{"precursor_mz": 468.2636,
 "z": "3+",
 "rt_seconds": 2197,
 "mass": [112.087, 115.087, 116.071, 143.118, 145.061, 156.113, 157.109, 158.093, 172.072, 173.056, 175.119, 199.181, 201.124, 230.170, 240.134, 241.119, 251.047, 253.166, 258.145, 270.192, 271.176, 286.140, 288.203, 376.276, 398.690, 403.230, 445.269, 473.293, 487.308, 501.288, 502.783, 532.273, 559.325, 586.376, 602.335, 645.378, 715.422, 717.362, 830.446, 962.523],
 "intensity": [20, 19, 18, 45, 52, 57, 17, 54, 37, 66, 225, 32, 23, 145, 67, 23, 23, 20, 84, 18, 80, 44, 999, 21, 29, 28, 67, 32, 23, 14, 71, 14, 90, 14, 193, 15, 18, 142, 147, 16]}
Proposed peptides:
- DGIIDK(+229.16)EDLR, probability 0.99
Elemental formula: C57[13C]4H104N15[15N]O21
Precursor neutral mass: 1401.769 Da
Order not fixed by the main ion series: D1-G2
Fragment matches:
288.203 → y2
175.119 → y1
602.335 → int DK(+229.16)E
230.170 → whole tag
717.362 → int DK(+229.16)ED
559.325 → y7^2
258.145 → a3
271.176 → y2-NH3
502.783 → y6^2
445.269 → y5^2
173.056 → b2
158.093 → y1-NH3
145.061 → a2
286.140 → b3
473.293 → int DK(+229.16)
403.230 → y3
487.308 → int K(+229.16)E
112.087 → imm(R-NH3)
715.422 → int IDK(+229.16)E
270.192 → y2-H2O
157.109 → y1-H2O
532.273 → y4
586.376 → int IDK(+229.16)

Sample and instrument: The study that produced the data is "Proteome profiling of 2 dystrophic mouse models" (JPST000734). The sample material stems from Mus musculus. Sample details: strain: C57BL/6 background; material: tibialis anterior muscle; health: mixed: healthy and Duchenne muscular dystrophy models; time: 80 weeks of age; multiplexed genotypes: wild type, mdx, mdx52 (3 mice each); fraction: IEF fraction 17. The protease used was trypsin. Fragmentation: HCD; instrument: Q Exactive.